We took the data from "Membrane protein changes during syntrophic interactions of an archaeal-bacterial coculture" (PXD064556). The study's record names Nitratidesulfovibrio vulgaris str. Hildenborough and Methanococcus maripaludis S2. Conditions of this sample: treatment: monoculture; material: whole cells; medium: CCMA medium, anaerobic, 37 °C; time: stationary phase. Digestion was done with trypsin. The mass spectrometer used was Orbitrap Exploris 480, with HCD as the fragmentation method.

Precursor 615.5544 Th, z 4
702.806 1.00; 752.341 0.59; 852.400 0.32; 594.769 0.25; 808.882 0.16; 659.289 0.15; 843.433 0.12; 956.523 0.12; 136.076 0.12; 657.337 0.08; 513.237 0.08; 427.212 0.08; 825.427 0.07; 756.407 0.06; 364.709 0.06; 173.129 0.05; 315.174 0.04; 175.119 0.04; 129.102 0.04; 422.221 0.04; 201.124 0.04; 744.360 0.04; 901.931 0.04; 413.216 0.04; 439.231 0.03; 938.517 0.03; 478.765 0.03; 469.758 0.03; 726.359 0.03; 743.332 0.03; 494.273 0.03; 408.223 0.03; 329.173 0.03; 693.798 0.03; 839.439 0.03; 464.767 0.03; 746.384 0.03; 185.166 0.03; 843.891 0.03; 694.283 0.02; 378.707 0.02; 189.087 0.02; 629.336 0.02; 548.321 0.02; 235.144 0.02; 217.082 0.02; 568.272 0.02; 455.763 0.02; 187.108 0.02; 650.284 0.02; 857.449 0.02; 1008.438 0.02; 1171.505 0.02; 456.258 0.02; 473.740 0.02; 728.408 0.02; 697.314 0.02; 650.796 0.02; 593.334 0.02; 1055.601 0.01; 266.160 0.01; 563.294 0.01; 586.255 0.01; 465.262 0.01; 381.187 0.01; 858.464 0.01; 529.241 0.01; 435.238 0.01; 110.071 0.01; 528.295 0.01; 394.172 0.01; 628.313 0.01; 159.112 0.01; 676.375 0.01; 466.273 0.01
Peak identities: y1 at 175.119 | y3 at 439.231 | y4 at 568.272 | y5 at 697.314 | y6^2 at 427.212 | y8^2 at 513.237 | y9^2 at 594.769 | y10^2 at 659.289 | y11^2 at 702.806 | y12^2 at 752.341 | y13^2 at 808.882 | y14^2 at 852.400 | y15^2 at 901.931 | b2 at 266.160 | b3 at 381.187 | b4 at 494.273 | b5 at 657.337 | b5^2 at 329.173 | b6 at 756.407 | b6^2 at 378.707 | b7 at 843.433 | b7^2 at 422.221 | b8 at 956.523 | b8^2 at 478.765 | b9 at 1055.601 | b9^2 at 528.295 | b13^2 at 746.384 | y8-NH3 at 1008.438 | y9-NH3 at 1171.505 | y9-NH3^2 at 586.255 | y10-H2O^2 at 650.284 | y11-H2O^2 at 693.798 | y12-H2O^2 at 743.332 | y14-NH3^2 at 843.891 | b7-H2O at 825.427 | b7-H2O^2 at 413.216 | b8-H2O at 938.517 | b8-H2O^2 at 469.758 | a6 at 728.408 | int. VS-CO at 159.112 | int. SL-CO at 173.129 | int. VS at 187.108 | int. SE-CO at 189.087 | int. SL at 201.124 | int. SE at 217.082 | int. HDIY at 529.241 | imm. H at 110.071 | imm. Y at 136.076
Proposed peptides:
- KHDIYVSLVSEYGDREEYTR	99%
Mass error: +4.9 ppm | Matched intensity: 87% | Backbone bonds with an ion: 17 of 19 | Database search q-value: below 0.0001 | From protein: RNA 2'-O-methyl modification protein (NOP5/NOP56) (MMP0596, Q6LZM8) | Location: 168-187